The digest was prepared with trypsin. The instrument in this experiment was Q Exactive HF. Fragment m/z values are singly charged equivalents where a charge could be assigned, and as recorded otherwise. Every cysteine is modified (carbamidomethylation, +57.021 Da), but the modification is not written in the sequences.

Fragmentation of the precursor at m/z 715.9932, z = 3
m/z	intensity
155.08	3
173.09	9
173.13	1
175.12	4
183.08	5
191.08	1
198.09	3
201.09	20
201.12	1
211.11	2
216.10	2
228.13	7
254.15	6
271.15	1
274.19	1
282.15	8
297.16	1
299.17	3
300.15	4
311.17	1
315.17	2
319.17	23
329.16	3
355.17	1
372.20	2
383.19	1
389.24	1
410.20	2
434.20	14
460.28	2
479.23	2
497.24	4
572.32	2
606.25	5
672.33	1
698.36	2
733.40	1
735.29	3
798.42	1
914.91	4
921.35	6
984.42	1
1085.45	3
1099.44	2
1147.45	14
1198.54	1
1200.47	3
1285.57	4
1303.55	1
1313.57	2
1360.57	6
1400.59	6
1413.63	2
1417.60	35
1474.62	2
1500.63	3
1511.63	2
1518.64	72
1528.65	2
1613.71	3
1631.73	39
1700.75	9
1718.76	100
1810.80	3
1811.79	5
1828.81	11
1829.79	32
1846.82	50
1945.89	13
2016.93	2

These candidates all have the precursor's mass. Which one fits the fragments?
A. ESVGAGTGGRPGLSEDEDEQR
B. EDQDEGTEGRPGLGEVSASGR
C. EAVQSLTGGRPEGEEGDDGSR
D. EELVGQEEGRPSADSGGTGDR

C: EAVQSLTGGRPEGEEGDDGSR. Totals of matched b and y ions: 2 for A, 3 for B, 18 for C and 2 for D.

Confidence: 0.99
Peak annotations: 1718.76 y17 | 1518.64 y15 | 1846.82 y18 | 1631.73 y16 | 1417.60 y14 | 1829.79 y18-NH3 | 319.17 y3 | 201.09 b2 | 434.20 y4 | 1147.45 y11 | 1945.89 y19 | 1828.81 y18-H2O | 173.09 a2 | 1700.75 y17-H2O | 282.15 b3-H2O | 228.13 internal-VQ | 1360.57 y13 | 921.35 y9 | 183.08 b2-H2O | 606.25 y6 | 914.91 y18-H2O^2 | 175.12 y1 | 300.15 b3 | 497.24 b5-H2O | 1500.63 y15-H2O | 198.09 internal-QS-H2O | 735.29 y7 | 1613.71 y16-H2O | 299.17 internal-AVQ | 216.10 internal-QS | 410.20 b4-H2O | 372.20 internal-TGGR | 2016.93 y20 | 315.17 internal-VQS | 297.16 internal-VQS-H2O | 271.15 internal-GGR | 1303.55 y12